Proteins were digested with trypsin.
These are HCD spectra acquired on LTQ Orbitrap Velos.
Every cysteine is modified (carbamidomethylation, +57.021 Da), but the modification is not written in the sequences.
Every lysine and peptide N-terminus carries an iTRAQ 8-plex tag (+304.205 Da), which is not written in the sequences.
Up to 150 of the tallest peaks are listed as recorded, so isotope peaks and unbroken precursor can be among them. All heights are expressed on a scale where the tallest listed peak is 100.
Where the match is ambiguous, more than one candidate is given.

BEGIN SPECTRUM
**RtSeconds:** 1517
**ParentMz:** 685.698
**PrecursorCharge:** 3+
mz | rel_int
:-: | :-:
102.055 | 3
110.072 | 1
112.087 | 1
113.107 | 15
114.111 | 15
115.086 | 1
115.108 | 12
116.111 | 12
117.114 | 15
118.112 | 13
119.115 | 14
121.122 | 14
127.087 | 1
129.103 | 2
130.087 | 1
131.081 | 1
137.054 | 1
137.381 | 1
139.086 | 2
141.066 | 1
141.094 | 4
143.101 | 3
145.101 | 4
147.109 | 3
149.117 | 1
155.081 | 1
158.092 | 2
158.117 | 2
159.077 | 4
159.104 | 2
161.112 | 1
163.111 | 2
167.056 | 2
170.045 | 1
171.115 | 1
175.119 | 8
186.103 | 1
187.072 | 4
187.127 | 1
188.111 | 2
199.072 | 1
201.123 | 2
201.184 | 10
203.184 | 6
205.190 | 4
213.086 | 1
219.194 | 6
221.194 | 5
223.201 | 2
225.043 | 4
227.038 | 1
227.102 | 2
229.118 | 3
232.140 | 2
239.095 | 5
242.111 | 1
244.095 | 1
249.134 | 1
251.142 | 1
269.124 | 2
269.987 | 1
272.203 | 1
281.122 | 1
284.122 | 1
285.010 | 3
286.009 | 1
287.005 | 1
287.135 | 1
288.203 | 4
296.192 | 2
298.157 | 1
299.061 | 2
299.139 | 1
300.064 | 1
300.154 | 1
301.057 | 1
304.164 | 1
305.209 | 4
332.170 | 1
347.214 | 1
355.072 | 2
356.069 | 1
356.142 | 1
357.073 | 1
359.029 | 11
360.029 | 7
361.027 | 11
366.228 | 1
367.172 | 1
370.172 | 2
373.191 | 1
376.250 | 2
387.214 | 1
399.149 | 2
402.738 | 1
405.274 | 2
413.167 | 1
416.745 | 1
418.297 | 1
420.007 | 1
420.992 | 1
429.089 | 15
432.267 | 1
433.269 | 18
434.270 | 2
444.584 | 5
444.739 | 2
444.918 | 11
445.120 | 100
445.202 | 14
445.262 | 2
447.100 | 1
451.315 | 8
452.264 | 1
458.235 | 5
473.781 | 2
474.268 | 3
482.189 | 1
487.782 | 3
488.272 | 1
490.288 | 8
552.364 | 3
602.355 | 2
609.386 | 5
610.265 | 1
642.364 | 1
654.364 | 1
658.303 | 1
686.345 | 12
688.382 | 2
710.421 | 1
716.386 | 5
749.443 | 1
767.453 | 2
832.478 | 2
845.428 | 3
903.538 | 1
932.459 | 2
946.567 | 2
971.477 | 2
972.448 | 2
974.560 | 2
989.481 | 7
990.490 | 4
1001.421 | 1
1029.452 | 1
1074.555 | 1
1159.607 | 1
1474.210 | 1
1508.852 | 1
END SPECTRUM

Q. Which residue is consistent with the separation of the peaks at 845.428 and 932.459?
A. Gap of 87.031 observed, consistent with residue mass 87.032 for serine (S).

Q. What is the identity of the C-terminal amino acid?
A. K = lysine.

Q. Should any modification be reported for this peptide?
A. No reportable modification.

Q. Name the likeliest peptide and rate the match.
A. QGPEESGLGEGTGTK
Reliability: confident
Other candidates: none

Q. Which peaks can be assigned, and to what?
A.
102.055,imm(E)
113.107,reporter
114.111,reporter
115.108,reporter
116.111,reporter
117.114,reporter
118.112,reporter
119.115,reporter
121.122,reporter
296.192,y3-H2O++
305.209,tag ion
405.274,a1
433.269,b1
434.270,b1 13C
451.315,y1
490.288,b2
552.364,y2
609.386,y3
688.382,a4
716.386,b4
749.443,y5-H2O
767.453,y5
845.428,b5
932.459,b6
971.477,b7-H2O
972.448,b7-NH3
989.481,b7
990.490,b7 13C

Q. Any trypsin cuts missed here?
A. None.

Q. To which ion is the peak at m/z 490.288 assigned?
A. You are looking at b2 at m/z 490.288, which corresponds to the first 2 residues (QG), charge 1+.